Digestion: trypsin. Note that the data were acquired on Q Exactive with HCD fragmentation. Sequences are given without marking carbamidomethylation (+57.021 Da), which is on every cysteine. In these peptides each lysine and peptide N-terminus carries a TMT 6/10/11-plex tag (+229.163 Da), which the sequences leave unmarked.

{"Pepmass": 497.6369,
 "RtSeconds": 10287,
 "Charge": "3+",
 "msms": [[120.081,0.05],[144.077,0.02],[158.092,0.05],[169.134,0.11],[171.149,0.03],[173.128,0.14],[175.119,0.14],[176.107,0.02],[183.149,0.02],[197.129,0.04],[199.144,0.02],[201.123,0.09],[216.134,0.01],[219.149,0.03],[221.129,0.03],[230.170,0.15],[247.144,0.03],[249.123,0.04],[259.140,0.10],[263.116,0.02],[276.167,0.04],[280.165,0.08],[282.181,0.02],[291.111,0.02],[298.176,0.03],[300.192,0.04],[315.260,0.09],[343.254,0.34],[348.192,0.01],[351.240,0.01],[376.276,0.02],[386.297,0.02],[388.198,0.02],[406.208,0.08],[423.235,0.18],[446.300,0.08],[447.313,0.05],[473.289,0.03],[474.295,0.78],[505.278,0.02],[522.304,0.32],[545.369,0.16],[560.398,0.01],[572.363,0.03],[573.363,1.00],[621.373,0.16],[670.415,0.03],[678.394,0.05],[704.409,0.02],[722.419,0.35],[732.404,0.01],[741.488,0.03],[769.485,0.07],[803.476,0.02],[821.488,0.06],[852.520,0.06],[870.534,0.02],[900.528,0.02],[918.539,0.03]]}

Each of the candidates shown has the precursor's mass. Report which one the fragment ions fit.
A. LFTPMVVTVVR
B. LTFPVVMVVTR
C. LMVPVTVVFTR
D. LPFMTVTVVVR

C, which is LMVPVTVVFTR. Matched fragment ions of the b and y series: 7 for A, 7 for B, 14 for C and 4 for D.

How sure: 0.99
Assigned peaks:
120.081 immonium F
158.092 y1-NH3
169.134 int(VP-CO)
171.149 int(VV-CO)
173.128 int(VT-CO)
175.119 y1
197.129 int(VP)
199.144 int(VV)
201.123 int(VT)
219.149 int(VF-CO)
221.129 int(FT-CO)
230.170 cleaved tag
247.144 int(VF)
249.123 int(FT)
259.140 y2-NH3
276.167 y2
280.165 int(PVT-H2O)
282.181 int(VTV-H2O)
298.176 int(PVT)
300.192 int(VTV)
315.260 a1
343.254 b1
348.192 int(VFT)
406.208 y3-NH3
423.235 y3
446.300 a2
474.295 b2
505.278 y4-NH3
522.304 y4
545.369 a3
573.363 b3
621.373 y5
670.415 b4
704.409 y6-H2O
722.419 y6
741.488 a5
769.485 b5
803.476 y7-H2O
821.488 y7
852.520 b6-H2O
870.534 b6
900.528 y8-H2O
918.539 y8